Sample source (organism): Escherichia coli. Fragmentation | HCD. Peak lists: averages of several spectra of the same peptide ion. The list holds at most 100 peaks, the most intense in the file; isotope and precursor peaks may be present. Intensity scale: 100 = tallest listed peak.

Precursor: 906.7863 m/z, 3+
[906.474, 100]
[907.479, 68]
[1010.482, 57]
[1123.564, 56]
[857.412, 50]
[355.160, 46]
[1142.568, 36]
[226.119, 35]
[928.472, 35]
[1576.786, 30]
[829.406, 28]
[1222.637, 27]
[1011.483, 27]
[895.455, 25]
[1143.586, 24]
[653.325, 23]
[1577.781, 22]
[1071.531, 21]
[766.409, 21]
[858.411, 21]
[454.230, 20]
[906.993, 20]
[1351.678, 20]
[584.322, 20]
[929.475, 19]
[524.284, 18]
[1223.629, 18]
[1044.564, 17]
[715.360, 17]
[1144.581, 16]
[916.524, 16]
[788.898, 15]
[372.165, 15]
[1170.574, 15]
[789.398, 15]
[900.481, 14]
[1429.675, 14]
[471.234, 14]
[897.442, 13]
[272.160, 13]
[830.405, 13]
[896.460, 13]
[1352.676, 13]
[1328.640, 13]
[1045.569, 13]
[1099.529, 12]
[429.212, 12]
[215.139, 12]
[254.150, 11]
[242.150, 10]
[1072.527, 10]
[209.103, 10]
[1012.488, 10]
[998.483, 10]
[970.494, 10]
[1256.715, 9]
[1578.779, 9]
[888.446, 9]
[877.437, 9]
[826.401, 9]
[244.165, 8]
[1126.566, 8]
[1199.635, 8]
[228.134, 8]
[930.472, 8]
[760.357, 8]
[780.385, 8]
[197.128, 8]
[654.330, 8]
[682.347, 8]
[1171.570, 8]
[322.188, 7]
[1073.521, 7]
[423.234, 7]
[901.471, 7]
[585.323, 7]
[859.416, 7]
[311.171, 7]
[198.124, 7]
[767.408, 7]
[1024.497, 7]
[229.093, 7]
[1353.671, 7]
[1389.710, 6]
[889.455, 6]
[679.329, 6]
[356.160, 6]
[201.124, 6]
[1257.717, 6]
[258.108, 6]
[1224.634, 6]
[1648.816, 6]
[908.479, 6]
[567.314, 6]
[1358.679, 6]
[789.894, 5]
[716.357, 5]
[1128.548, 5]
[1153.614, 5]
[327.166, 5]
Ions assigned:
internal PQ-CO 198.124
b2 209.103
internal PQ 226.119
internal QE 258.108
y2 322.188
y5++ 327.166
internal PQE 355.160
internal PQE M+1 356.160
b3 372.165
y3 423.234
internal PQEV 454.230
b4 471.234
y4 524.284
internal PQEVI 567.314
b5 584.322
b5 M+1 585.323
y5 653.325
y5 M+1 654.330
internal PQEVID 682.347
b6 715.360
b6 M+1 716.357
y6 766.409
y6 M+1 767.408
y13-NH3++ 780.385
y13++ 788.898
y13++ M+1 789.398
y13++ M+2 789.894
b7 829.406
b7 M+1 830.405
y7-H2O 877.437
y7 895.455
y7 M+1 896.460
a8 900.481
a8 M+1 901.471
b8 928.472
b8 M+1 929.475
b8 M+2 930.472
y8 1010.482
y8 M+1 1011.483
y8 M+2 1012.488
b9 1071.531
b9 M+1 1072.527
b9 M+2 1073.521
y9 1123.564
b10 1142.568
b10 M+1 1143.586
b10 M+2 1144.581
y10 1222.637
y10 M+1 1223.629
y10 M+2 1224.634
y11 1351.678
y11 M+1 1352.676
y11 M+2 1353.671
y13 1576.786
y13 M+1 1577.781
y13 M+2 1578.779
Top candidate: AHYVLMNVE(+14.02)APQEVIDELETTFR - almost certain, 99%
Modified residues: methylation on E9 | Elemental formula: C121H188N30O39S | Calculated monoisotopic mass: 2717.3371 Da | Matched intensity: 61% | Protein: Small ribosomal subunit protein bS6 (rpsF, P02358) | Protein positions: 57-79 | Species: Escherichia coli | Order not fixed by the main ion series: A1-H2, P11-Q12, F22-R23